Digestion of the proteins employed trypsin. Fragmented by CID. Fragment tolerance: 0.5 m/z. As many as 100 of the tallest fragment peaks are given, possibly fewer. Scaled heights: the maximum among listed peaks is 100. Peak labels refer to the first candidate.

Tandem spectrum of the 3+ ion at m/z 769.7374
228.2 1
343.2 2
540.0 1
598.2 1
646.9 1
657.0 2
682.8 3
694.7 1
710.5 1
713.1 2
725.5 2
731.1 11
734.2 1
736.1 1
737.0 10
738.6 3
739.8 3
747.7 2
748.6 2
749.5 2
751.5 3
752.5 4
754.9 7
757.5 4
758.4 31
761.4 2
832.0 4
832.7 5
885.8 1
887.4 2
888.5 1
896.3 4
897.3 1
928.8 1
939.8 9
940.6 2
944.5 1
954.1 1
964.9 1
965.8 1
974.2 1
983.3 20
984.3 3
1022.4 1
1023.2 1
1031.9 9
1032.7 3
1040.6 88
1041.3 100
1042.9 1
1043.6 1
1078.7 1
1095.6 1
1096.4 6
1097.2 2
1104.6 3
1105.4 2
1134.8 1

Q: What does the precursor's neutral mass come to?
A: Evaluating 3 × (m/z − 1.00728) gives 2306.190 Da.

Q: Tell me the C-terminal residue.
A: Lysine, written K.

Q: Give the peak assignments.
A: 682.8 y12++, 737.0 y19+++, 752.5 y6, 832.0 y14++, 896.3 y15++, 939.8 y16++, 983.3 y17++, 1031.9 y18-H2O++ or y18-NH3++, 1040.6 y18++, 1104.6 y19++

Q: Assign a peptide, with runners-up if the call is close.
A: VQDSSQWLAVDLGREYVITK [secure]

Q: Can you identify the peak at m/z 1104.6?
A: Peak at m/z 1104.6, assigned y19++: the last 19 residues (QDSSQWLAVDLGREYVITK), charge 2+.

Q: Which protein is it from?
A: Neurexin-4 (CGI_10021955, K1Q109), residues 102 to 121 (not unique: other genes encoding it, 1).

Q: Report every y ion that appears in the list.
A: y6, y12, y14, y15, y16, y17, y18 and y19.